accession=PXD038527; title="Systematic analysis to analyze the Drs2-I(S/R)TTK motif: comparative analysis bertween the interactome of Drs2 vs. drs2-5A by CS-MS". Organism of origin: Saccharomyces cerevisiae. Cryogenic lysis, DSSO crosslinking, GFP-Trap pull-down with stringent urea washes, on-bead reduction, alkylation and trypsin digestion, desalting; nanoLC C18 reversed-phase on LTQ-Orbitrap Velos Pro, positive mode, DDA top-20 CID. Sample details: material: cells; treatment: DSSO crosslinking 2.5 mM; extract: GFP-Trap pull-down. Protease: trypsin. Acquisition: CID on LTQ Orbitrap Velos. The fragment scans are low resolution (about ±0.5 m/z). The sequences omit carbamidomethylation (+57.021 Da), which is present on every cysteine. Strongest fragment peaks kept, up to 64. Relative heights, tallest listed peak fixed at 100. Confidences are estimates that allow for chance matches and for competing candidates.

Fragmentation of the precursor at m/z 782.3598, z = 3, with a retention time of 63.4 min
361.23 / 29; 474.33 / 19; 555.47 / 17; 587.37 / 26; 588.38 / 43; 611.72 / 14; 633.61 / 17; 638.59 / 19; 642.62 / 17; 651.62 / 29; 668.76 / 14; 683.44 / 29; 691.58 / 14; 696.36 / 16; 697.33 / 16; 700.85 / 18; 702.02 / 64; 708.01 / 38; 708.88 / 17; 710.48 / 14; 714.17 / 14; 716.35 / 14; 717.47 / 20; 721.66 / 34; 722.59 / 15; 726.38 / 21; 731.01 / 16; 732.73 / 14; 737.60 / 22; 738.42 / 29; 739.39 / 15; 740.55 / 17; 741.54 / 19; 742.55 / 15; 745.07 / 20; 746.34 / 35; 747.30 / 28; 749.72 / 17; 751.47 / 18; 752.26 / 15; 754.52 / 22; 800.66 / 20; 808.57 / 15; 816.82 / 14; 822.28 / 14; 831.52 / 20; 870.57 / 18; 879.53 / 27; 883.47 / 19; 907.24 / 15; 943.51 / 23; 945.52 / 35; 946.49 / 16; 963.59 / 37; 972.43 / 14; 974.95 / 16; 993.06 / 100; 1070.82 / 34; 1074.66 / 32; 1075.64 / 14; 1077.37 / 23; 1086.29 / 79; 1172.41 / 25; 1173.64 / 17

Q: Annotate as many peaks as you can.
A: y2+ 361.23; y3+ 474.33; y4+ 588.38; y5+ 717.47; y6+ 831.52; y7+ 945.52; y8+ 1074.66; y10++ 651.62; y11++ 702.02; b8+ 943.51; b12++ 700.85; b15++ 879.53; b17++ 993.06; b18++ 1086.29; b15-H2O++ 870.57; y7+ M+1 946.49; y8+ M+1 1075.64

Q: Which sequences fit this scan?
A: TSTIDDYFTQVENNENLWR
Confidence: 0.99
Alternative assignments: n/a

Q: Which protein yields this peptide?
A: Trafficking protein particle complex II-specific subunit 65 (TRS65, P32893), residues 68 to 86.

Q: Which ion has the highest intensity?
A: The ion b17++ gives the peak at m/z 993.06; it corresponds to the first 17 residues (TSTIDDYFTQVENNENL), charge 2+.

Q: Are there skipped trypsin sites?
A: Count: 0.

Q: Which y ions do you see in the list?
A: y2, y3, y4, y5, y6, y7, y8, y10 and y11.